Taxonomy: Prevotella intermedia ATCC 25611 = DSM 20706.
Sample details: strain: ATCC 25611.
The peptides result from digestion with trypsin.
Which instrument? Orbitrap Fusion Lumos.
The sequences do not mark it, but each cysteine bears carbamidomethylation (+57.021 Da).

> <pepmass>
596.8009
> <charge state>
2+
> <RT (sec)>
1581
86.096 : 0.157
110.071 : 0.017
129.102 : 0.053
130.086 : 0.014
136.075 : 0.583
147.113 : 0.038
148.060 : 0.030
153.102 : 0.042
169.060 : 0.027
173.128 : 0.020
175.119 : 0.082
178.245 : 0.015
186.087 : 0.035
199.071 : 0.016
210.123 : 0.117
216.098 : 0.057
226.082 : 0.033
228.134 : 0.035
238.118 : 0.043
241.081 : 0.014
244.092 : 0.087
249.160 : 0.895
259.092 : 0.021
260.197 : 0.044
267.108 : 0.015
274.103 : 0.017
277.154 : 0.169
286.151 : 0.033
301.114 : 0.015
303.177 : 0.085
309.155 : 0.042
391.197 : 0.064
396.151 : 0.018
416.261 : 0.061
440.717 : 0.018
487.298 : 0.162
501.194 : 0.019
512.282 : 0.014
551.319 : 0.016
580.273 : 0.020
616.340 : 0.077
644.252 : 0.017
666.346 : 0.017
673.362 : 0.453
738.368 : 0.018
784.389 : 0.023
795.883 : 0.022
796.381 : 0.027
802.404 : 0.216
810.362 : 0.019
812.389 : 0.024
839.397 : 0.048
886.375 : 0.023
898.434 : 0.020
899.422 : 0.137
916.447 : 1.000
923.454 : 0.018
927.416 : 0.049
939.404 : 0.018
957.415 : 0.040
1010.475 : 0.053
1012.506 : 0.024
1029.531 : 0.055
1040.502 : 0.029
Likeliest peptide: YINEGEAIQR (99%)
Mods: none
Theoretical neutral mass: 1191.5884 Da
Mass error: -1.0 ppm
Share of listed intensity explained: 80%
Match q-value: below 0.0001
Precursor neutral mass: 1191.587 Da
Order not shown by the fragments: none
Peak assignments: y1 at 175.119, y2 at 303.177, y3 at 416.261, y4 at 487.298, y5 at 616.340, y6 at 673.362, y7 at 802.404, y8 at 916.447, y9 at 1029.531, b2 at 277.154, b3 at 391.197, y2-NH3 at 286.151, y7-H2O at 784.389, y8-H2O at 898.434, y8-NH3 at 899.422, y9-NH3 at 1012.506, a2 at 249.160, int(NE-CO) at 216.098, int(NE-H2O) at 226.082, int(IN) at 228.134, int(NE) at 244.092, int(NEG) at 301.114, imm(L/I) at 86.096, imm(Y) at 136.075